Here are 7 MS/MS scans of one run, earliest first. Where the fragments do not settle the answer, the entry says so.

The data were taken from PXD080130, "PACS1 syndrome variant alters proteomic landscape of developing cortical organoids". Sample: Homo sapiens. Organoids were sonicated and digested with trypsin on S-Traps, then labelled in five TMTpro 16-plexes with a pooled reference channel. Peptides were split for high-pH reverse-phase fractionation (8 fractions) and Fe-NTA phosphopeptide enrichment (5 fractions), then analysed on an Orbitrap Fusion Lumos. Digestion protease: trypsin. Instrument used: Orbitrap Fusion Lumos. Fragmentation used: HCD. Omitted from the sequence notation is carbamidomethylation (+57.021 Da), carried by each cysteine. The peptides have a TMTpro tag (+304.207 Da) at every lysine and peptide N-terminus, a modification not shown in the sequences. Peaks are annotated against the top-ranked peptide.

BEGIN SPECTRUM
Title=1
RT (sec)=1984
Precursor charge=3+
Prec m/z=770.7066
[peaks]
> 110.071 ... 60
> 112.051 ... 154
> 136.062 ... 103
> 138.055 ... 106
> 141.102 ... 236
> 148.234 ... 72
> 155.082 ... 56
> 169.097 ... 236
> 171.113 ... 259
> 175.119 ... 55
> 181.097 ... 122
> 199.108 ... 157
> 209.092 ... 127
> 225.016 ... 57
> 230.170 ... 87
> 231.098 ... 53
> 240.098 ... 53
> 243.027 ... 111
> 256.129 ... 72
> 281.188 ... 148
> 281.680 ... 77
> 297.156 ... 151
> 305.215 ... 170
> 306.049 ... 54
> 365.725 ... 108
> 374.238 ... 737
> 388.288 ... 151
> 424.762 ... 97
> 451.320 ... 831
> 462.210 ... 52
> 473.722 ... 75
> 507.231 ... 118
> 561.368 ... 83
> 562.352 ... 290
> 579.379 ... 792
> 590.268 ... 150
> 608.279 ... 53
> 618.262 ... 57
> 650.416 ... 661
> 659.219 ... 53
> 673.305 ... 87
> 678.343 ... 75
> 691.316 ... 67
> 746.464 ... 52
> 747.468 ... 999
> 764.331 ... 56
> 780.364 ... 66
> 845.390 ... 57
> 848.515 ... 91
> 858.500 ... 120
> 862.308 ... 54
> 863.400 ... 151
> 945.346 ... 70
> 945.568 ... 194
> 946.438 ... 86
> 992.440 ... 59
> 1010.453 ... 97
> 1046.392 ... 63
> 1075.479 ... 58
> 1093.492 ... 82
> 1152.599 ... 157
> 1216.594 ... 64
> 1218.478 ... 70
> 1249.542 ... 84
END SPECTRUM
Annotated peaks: y(1) = 451.32 | y(2) = 579.38 | y(3) = 650.42 | y(2)-NH3 = 562.35 | cleaved tag = 305.22 | y(14)++ = 946.44 | y(2)-H2O = 561.37 | y(2)-NH3++ = 281.68
Putative peptide: NTDQAT(ph)M(ox)PDNTAAQK [50%] / NT(ph)DQATM(ox)PDNTAAQK [25%] / NTDQATM(ox)PDNT(ph)AAQK [15%]
The peaks do not settle the modification site.
Species: Homo sapiens

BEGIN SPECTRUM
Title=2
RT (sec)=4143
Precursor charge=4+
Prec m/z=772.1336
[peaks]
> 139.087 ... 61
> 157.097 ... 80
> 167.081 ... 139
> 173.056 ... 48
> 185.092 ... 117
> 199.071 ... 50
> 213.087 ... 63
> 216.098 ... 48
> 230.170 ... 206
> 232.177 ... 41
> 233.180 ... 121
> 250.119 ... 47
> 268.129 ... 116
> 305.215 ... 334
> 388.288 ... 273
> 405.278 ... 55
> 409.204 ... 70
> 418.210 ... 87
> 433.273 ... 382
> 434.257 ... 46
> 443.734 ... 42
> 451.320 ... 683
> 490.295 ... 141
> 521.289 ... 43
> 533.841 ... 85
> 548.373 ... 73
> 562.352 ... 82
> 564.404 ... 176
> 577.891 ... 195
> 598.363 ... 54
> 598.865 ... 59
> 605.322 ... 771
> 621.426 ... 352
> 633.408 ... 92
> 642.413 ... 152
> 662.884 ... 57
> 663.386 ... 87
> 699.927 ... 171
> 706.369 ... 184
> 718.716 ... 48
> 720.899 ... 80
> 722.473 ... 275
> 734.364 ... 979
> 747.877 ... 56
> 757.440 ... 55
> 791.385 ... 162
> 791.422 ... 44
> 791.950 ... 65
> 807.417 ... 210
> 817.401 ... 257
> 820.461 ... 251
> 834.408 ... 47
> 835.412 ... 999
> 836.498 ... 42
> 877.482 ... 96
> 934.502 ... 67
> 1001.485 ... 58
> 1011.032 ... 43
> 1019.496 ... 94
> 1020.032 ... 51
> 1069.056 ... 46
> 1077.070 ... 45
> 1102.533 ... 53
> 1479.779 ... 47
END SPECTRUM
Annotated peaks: b(5) = 835.41 | b(4) = 734.36 | b(3) = 605.32 | y(1) = 451.32 | b(1) = 433.27 | y(3) = 621.43 | cleaved tag = 305.22 | y(4) = 722.47 | b(5)-H2O = 817.40 | y(10)-H3PO4++ = 820.46 | a(5) = 807.42 | y(5)++ = 577.89 | a(4) = 706.37 | y(2) = 564.40 | y(7)++ = 699.93 | y(6)++ = 642.41 | b(2) = 490.30 | internal-PS-H2O = 167.08 | internal-PS = 185.09 | y(11)-H3PO4++ = 877.48 | b(7) = 1019.50 | y(6)-H2O++ = 633.41 | internal-EK = 562.35 | internal-PS-CO = 157.10 | y(12)-H3PO4++ = 934.50 | y(9)-H3PO4++ = 791.95 | b(7)-H2O = 1001.49 | y(8)++ = 757.44 | a(1) = 405.28 | b(8)-H2O = 1102.53 | internal-GD = 173.06 | internal-TN = 216.10 | y(15)-H3PO4++ = 1077.07
Putative peptide: QGDETPSTNNGS(ph)DDEKTGLK [99%]
Precursor error: -0.6 ppm | Matched intensity: 77% | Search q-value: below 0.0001 | Species: Homo sapiens

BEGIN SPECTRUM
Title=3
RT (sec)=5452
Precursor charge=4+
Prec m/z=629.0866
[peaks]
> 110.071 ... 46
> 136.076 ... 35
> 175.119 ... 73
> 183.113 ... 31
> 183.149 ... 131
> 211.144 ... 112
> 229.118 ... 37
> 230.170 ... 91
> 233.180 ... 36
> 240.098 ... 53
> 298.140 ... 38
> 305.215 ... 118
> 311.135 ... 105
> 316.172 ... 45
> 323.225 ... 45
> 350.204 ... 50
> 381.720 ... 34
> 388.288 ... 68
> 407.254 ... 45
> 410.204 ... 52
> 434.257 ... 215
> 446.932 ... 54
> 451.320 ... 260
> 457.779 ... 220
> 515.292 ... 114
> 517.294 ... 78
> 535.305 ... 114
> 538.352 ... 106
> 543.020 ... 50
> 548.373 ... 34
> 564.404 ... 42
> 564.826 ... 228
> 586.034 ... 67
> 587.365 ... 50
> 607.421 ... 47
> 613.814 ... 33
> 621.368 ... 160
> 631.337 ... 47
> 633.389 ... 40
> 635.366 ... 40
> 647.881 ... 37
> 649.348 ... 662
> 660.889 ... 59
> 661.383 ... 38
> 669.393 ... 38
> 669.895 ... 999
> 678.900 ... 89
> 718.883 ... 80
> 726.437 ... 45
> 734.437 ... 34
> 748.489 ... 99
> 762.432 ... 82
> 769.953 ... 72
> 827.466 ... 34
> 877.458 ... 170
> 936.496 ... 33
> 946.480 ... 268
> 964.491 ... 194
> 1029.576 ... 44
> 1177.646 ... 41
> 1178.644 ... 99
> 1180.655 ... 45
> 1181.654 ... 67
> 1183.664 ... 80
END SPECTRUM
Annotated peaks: y(9)-H3PO4++ = 669.90 | b(3) = 649.35 | b(6)-H2O = 946.48 | y(7)-H3PO4++ = 564.83 | y(5)-H3PO4++ = 457.78 | b(1) = 434.26 | b(6) = 964.49 | b(5) = 877.46 | y(8)-H3PO4++ = 621.37 | internal-LP-CO = 183.15 | cleaved tag = 305.22 | y(6)-H3PO4++ = 515.29 | b(2) = 535.31 | internal-LP = 211.14 | b(4) = 762.43 | y(9)++ = 718.88 | y(1) = 175.12 | y(11)-H3PO4++ = 769.95 | y(2) = 607.42 | b(3)-H2O = 631.34 | imm. H = 110.07 | y(10)-H3PO4++ = 726.44 | y(4)-H3PO4++ = 407.25 | y(6)-H3PO4 = 1029.58 | internal-LD = 229.12 | a(4) = 734.44 | y(12)-H3PO4++ = 827.47 | y(7)++ = 613.81 | a(6) = 936.50
Putative peptide: ETNLDSLPLVDTHS(ph)KR [90%] / ETNLDSLPLVDT(ph)HSKR [10%]
The peaks do not settle the modification site.
Precursor error: -0.4 ppm | Matched intensity: 67% | Species: Homo sapiens

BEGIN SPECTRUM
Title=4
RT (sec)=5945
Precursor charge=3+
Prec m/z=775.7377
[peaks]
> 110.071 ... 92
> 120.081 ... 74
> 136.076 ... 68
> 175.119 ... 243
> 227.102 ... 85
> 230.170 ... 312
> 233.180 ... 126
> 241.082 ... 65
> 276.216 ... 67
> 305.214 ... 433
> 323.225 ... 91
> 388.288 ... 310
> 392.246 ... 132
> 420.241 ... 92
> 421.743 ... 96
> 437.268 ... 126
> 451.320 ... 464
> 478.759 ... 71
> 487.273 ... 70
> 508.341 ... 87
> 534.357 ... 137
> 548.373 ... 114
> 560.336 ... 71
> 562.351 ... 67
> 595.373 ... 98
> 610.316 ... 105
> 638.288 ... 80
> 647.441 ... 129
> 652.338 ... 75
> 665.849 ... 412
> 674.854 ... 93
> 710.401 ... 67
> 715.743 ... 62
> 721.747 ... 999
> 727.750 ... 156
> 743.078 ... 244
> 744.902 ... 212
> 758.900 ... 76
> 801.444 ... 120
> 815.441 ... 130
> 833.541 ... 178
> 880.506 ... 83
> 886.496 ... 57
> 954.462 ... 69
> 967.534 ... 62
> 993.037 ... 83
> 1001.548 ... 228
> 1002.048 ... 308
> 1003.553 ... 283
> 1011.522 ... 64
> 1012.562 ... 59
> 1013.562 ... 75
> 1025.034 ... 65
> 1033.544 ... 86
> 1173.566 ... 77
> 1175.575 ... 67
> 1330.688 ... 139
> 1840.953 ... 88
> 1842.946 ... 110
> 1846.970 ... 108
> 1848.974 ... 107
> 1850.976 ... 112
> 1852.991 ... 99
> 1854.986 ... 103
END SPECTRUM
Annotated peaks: y(1) = 451.32 | cleaved tag = 305.21 | b(9)-H3PO4++ = 665.85 | precursor-H3PO4+++ = 743.08 | y(5)-CH4SO = 833.54 | b(9)-H3PO4 = 1330.69 | y(2)-CH4SO = 534.36 | b(1) = 392.25 | b(12)-H3PO4++ = 815.44 | y(3)-CH4SO = 647.44 | y(5)-NH3 = 880.51 | b(11)-H3PO4++ = 758.90 | y(6) isotope = 1013.56 | b(3)-H3PO4 = 560.34 | b(6)-H3PO4++ = 487.27 | y(6) = 1012.56
Putative peptide: SVS(ph)QERLEDSVLM(ox)K [98%]
Precursor error: -1.3 ppm | Matched intensity: 31% | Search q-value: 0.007 | Species: Homo sapiens

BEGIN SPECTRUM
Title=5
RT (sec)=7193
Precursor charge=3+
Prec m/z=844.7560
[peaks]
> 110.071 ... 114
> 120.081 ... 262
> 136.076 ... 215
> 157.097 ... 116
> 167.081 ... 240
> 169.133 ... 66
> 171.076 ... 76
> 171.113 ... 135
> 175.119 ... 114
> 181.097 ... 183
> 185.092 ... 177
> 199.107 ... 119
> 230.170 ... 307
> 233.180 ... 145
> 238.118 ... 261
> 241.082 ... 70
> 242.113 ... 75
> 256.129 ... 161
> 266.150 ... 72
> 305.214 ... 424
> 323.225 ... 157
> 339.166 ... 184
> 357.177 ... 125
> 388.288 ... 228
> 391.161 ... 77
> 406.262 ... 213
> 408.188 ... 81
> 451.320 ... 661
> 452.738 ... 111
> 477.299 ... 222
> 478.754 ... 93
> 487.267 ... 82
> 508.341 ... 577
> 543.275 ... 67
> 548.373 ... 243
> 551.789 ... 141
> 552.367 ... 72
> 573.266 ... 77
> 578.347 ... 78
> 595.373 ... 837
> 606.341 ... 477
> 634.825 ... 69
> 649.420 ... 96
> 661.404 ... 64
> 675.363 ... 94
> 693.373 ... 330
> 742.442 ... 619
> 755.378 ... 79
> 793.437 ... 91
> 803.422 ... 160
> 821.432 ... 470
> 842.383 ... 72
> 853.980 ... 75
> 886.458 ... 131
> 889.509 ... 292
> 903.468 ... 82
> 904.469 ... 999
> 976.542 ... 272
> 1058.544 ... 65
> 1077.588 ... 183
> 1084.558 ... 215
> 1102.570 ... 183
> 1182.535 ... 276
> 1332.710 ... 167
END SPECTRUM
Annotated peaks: b(6)-H3PO4 = 904.47 | y(3) = 595.37 | y(1) = 451.32 | y(4) = 742.44 | y(2) = 508.34 | b(3) = 606.34 | b(5) = 821.43 | cleaved tag = 305.21 | b(4) = 693.37 | y(5) = 889.51 | b(8)-H2O = 1182.54 | y(6) = 976.54 | imm. F = 120.08 | internal-PSA-H2O = 238.12 | internal-PS-H2O = 167.08 | b(2) = 477.30 | b(1) = 406.26 | y(7) = 1077.59 | b(8)-H3PO4 = 1102.57 | internal-PT-H2O = 181.10 | internal-PS = 185.09 | y(10) = 1332.71 | internal-PSA = 256.13 | b(5)-H2O = 803.42 | internal-PT-CO = 171.11 | internal-TPSA = 357.18 | internal-PT = 199.11 | internal-PS-CO = 157.10 | b(4)-H2O = 675.36 | a(5) = 793.44 | a(3) = 578.35
Putative peptide: TAESQT(ph)PTPSATSFFSGK [99%]
Precursor error: +0.8 ppm | Matched intensity: 71% | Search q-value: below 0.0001 | Species: Homo sapiens

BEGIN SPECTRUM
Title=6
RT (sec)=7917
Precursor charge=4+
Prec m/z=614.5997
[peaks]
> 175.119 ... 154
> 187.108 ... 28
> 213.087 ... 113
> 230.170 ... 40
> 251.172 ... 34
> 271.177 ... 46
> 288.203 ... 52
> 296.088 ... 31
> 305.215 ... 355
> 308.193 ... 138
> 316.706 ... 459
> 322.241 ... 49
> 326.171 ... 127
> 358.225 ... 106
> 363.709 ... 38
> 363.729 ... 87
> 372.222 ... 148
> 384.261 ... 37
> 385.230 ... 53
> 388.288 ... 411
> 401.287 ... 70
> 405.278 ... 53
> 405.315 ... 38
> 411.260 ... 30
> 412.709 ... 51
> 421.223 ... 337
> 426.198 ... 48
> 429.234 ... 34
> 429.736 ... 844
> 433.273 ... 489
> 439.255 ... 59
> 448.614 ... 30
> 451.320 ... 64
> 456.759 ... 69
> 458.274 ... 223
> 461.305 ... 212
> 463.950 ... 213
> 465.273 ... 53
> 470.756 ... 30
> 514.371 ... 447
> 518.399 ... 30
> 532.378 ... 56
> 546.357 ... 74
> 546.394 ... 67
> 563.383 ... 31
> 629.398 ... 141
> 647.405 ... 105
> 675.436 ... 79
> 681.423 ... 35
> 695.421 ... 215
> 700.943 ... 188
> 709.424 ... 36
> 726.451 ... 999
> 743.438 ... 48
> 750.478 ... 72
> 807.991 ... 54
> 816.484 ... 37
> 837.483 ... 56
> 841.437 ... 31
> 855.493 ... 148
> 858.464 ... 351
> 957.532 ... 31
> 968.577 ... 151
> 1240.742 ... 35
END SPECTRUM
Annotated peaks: y(6) = 726.45 | b(1) = 433.27 | y(4) = 514.37 | cleaved tag = 305.22 | b(5)-H3PO4 = 858.46 | b(7)-H3PO4++ = 695.42 | y(9)++ = 700.94 | y(1) = 175.12 | y(8) = 968.58 | y(7) = 855.49 | y(5) = 629.40 | internal-PDI = 326.17 | internal-PD = 213.09 | internal-DVK = 647.41 | y(6)++ = 363.73 | internal-KLE = 675.44 | b(2) = 546.36 | y(10)++ = 750.48 | y(3) = 401.29 | internal-KL = 546.39 | internal-PDIL = 439.26 | y(7)-H2O = 837.48 | internal-VK = 532.38 | y(11)++ = 807.99 | a(1) = 405.28 | y(2) = 288.20 | b(4)-H3PO4 = 743.44 | y(2)-NH3 = 271.18 | y(3)-NH3 = 384.26 | b(9)-H3PO4++ = 816.48 | y(6)-NH3 = 709.42 | b(6)-H3PO4 = 957.53 | internal-KL-CO = 518.40
Putative peptide: QIS(ph)QDVKLEPDILLR [99%]
Precursor error: -1.9 ppm | Matched intensity: 56% | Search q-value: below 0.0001 | Species: Homo sapiens

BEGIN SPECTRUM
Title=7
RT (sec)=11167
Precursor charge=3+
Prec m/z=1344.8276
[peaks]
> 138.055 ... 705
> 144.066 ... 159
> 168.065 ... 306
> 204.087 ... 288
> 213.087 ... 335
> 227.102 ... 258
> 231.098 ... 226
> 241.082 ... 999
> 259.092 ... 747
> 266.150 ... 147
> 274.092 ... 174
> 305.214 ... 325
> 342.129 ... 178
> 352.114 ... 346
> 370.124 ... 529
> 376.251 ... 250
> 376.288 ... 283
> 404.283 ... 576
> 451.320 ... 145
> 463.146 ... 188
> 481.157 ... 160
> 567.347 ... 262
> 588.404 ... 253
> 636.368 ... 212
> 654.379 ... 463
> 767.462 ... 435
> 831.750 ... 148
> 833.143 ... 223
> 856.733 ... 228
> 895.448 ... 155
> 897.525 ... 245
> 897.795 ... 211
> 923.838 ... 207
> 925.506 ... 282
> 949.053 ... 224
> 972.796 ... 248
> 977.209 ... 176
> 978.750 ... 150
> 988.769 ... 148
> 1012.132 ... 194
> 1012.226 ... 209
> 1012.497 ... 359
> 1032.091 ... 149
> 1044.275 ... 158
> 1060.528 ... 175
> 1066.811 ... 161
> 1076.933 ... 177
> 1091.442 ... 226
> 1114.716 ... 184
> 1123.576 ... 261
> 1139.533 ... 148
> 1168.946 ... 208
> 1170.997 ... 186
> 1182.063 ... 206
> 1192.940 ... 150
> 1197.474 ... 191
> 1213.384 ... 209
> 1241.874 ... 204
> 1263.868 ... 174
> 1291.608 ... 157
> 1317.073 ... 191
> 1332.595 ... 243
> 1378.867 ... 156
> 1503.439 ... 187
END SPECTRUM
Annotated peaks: b(1) = 404.28 | b(3) = 654.38 | b(4) = 767.46 | cleaved tag = 305.21 | a(1) = 376.29 | b(2) = 567.35 | y(2)-H3PO4 = 231.10 | b(3)-H2O = 636.37
Putative peptide: VYSLPDGT(ph)FSSDEDEEEEEEEEEEEEEEET(ph) [15%] / VYSLPDGT(ph)FS(ph)SDEDEEEEEEEEEEEEEEET [10%] / VYSLPDGT(ph)FSS(ph)DEDEEEEEEEEEEEEEEET [10%] / VYSLPDGTFS(ph)SDEDEEEEEEEEEEEEEEET(ph) [10%] / none of these [55%]
The peaks do not settle the modification site.